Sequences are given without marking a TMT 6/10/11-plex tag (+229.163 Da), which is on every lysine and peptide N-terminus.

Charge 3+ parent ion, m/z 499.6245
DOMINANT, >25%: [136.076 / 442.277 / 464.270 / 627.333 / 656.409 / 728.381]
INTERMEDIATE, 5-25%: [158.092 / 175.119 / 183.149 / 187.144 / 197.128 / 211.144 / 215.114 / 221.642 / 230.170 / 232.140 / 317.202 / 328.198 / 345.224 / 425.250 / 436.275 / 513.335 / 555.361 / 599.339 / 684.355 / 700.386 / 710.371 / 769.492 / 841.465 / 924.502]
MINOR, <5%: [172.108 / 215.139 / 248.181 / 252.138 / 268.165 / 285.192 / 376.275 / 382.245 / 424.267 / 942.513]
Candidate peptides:
* SFYTLTLPLGR (99%)
Modified residues: only the fixed ones | Mass error: -5.7 ppm | Backbone bonds with an ion: 10 of 10 | Protein match: Epoxide hydrolase 1 (EPHX1, A0A9L0TSG4) | Protein positions: 359-369 | Measured neutral mass: 1495.852 Da | Residues whose order the peaks leave open: none
Explained peaks: [(136.076, "Y immonium"), (158.092, "y1-17"), (175.119, "y1"), (183.149, "internal-LP-28"), (187.144, "internal-TL-28"), (197.128, "internal-TL-18"), (211.144, "internal-LP"), (215.114, "y2-17"), (215.139, "internal-TL"), (221.642, "y4^2"), (230.170, "intact tag"), (232.140, "y2"), (268.165, "internal-PLG"), (317.202, "b1"), (328.198, "y3-17"), (345.224, "y3"), (424.267, "y4-18"), (425.250, "y4-17"), (436.275, "a2"), (442.277, "y4"), (464.270, "b2"), (555.361, "y5"), (599.339, "a3"), (627.333, "b3"), (656.409, "y6"), (700.386, "a4"), (710.371, "b4-18"), (728.381, "b4"), (769.492, "y7"), (841.465, "b5"), (924.502, "b6-18"), (942.513, "b6")]

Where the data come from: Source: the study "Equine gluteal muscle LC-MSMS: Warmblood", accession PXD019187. The sample was prepared from Equus caballus. Sample conditions: strain: Warmblood; material: gluteus medius muscle; mixed groups: myofibrillar myopathy and control horses in one TMT10 set; extract: RIPA buffer protein extract, tryptic peptides. The protein sample was treated with trypsin for digestion. Instrument of acquisition: Q Exactive HF.